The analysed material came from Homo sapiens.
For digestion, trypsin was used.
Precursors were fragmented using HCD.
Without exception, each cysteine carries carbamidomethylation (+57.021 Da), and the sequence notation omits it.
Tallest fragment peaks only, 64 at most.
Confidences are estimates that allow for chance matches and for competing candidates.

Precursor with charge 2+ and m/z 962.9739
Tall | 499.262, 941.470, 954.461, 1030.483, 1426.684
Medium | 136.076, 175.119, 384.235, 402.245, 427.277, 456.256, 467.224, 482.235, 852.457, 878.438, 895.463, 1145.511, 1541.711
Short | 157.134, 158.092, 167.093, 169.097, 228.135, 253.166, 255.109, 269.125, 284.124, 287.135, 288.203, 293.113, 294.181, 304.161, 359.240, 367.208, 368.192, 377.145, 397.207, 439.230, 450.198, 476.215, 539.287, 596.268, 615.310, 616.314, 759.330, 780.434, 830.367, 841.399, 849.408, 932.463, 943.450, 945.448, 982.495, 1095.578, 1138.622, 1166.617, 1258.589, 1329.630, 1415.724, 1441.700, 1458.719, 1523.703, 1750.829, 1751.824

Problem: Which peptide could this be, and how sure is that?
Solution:
* (carb)-ALRDPALDSLAYEYER - 99%

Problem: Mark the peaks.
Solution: p-17(2+) (954.461), y12 (1426.684), y8 (1030.483), b4 (499.262), y1 (175.119), b8 (895.463), y3 (467.224), b4-17 (482.235), y9 (1145.511), y13 (1541.711), imm Y (136.076), b8-17 (878.438), b3 (384.235), y6 (830.367), b11 (1166.617), y10 (1258.589), y3-17 (450.198), b13 (1458.719), y5 (759.330), int YE (293.113), y11 (1329.630), b9 (982.495), b13-17 (1441.700), int DPAL (397.207), y2-17 (287.135), y13-18 (1523.703), b7 (780.434), y4 (596.268), b15 M+1 (1751.824), b3-17 (367.208), y14(2+) (849.408), y1-17 (158.092), b8-18(2+) (439.230), b10-18(2+) (539.287), b2 (228.135), y2 (304.161), int DPA (284.124), b15 (1750.829), int PA (169.097), b10 (1095.578), y7 (943.450), a11 (1138.622)

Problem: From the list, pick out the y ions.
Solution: y1, y2, y3, y4, y5, y6, y7, y8, y9, y10, y11, y12, y13 and y14.

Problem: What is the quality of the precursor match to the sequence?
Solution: Calc. m/z 962.9736, error +0.3 ppm.